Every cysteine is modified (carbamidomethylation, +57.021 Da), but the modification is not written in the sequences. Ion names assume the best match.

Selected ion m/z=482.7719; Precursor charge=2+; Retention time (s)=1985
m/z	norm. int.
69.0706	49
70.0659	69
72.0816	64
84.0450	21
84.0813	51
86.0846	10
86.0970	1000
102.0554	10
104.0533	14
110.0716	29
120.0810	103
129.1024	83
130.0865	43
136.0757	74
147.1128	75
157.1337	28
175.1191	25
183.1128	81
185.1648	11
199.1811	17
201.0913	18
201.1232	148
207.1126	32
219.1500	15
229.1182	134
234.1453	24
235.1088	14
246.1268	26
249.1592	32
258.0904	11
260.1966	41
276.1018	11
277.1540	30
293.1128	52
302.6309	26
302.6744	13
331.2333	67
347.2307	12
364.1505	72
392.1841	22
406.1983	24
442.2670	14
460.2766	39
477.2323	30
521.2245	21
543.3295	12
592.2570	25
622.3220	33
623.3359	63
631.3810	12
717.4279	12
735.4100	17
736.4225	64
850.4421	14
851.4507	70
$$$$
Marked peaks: 147.11: y1 +K; 260.20: y2 +L; 331.23: y3 +A; 460.28: y4 +E; 623.34: y5 +Y; 736.42: y6 +L; 851.45: y7 +D; 229.12: b2 +ID; 129.10: y1-H2O; 130.09: y1-NH3; 442.27: y4-H2O; 201.12: a2; 249.16: internal LY-CO; 277.15: internal LY; 293.11: internal YE; 364.15: internal YEA; 392.18: internal DLY; 406.20: internal LYE; 477.23: internal LYEA; 521.22: internal DLYE; 84.05: imm(E-H2O); 84.08: imm(K-NH3); 86.10: imm(L/I); 102.06: imm(E); 136.08: imm(Y)
Interpretation: IDLYEALK
Probability: 0.99
Other contenders: none
Modified residues: none
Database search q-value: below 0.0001
Protein match: Lysine--tRNA ligase (A0A068Y2T6)
Position in protein: 368-375
Protein's organism: Echinococcus multilocularis
Precursor neutral mass: 963.529 Da

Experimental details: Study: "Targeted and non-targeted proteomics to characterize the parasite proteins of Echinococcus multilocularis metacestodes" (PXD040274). Sampled organism(s): Echinococcus multilocularis. Experimental condition: material: metacestode vesicle tissue; method: nanoLC C18, Q Exactive, data-dependent label-free. enzyme=trypsin. Which fragmentation method? HCD.